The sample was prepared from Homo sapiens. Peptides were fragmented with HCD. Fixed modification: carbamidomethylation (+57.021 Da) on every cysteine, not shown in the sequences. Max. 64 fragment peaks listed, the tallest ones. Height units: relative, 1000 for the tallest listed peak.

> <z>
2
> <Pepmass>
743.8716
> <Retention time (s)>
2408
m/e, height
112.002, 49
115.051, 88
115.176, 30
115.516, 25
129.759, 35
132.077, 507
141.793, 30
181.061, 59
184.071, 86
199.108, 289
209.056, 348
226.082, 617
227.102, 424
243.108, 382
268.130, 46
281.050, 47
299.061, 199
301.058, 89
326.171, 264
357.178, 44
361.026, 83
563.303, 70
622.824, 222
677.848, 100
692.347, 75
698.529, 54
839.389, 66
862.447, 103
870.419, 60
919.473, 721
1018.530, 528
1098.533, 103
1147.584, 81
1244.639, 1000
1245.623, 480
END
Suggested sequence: NQPEVGGLETSLDK [near certain, 99%]
Theoretical neutral mass: 1485.7311 Da
Mass error: -1.7 ppm
Matched intensity: 61%
From protein: Intercellular adhesion molecule 2 (ICAM2, P13598)
Position in protein: 53-66
Taxon: Homo sapiens
Observed mass: 1485.729 Da
Fragment ions: 563.30 is y5; 692.35 is y6 +E; 862.45 is y8 +GL; 919.47 is y9 +G; 1147.58 is y11 +EV; 1244.64 is y12 +P; 622.82 is y12(2+); 243.11 is b2 +NQ; 677.85 is y13-H2O(2+); 226.08 is b2-NH3; 115.05 is int GG; 199.11 is int PE-CO; 227.10 is int PE; 326.17 is int PEV; 357.18 is int GGLE